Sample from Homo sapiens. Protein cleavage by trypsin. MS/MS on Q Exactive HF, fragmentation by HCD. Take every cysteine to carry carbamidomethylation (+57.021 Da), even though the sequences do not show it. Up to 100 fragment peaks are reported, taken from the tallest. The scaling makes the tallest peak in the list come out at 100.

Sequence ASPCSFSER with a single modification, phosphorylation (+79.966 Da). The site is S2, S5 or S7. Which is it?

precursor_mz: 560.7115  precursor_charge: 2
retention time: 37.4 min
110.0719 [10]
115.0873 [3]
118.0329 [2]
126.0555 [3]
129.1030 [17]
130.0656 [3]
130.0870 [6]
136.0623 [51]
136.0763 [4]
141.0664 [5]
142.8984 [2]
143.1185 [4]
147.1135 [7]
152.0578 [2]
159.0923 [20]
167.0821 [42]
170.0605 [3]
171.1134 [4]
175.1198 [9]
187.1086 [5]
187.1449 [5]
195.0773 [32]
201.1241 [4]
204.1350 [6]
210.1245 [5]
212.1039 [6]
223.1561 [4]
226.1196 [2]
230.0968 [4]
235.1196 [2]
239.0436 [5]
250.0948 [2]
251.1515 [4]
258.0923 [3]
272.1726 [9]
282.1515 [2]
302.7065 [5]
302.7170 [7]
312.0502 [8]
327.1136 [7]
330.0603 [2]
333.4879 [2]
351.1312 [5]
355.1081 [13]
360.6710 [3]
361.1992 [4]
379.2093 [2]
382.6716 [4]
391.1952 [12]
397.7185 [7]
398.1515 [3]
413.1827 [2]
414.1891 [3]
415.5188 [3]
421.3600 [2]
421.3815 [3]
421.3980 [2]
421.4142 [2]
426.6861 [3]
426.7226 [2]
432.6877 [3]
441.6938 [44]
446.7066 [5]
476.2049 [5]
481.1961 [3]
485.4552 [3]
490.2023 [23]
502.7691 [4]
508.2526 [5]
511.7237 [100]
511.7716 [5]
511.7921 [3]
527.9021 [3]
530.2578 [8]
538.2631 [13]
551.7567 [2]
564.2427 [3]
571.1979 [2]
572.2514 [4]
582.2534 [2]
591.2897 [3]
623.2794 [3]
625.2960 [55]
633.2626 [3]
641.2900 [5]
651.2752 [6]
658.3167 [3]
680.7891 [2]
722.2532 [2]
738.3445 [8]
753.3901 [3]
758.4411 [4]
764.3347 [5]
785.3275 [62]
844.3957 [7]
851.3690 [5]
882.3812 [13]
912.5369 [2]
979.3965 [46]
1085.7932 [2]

A modification at S2 accounts for y7 2+ at 441.6938, y5 at 625.2960 and y6 at 785.3275, whereas one at S5 does not. y7 2+ at 441.6938, y5 at 625.2960 and y6 at 785.3275: consistent with S2, not with S7. S2 bears the modification, and the peptide is AS(ph)PCSFSER.

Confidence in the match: high
Assignments: 175.1198 is y1 | 391.1952 is y3 | 538.2631 is y4 | 625.2960 is y5 | 785.3275 is y6 | 882.3812 is y7 | 441.6938 is y7 2+ | 239.0436 is b2 | 432.6877 is y7-H2O 2+ | 476.2049 is y8-H3PO4 2+ | 141.0664 is b2-H3PO4 | 398.1515 is b4-H3PO4 | 511.7237 is prec-H3PO4 2+